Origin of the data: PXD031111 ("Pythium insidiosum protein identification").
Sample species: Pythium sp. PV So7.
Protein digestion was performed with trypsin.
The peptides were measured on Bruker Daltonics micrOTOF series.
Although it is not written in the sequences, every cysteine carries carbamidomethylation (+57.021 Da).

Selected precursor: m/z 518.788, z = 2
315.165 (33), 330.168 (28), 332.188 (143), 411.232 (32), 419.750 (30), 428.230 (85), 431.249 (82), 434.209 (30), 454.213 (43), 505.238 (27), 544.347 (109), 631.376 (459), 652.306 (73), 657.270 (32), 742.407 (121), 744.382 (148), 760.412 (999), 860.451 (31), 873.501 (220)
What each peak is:
y3-NH3	315.165
y3	332.188
y5	544.347
y6	631.376
y7-H2O	742.407
y7	760.412
y8	873.501
Likeliest peptide: YLESLVQGK (99%)
Modifications: none; Share of listed intensity explained: 76%; Neutral mass: 1035.561 Da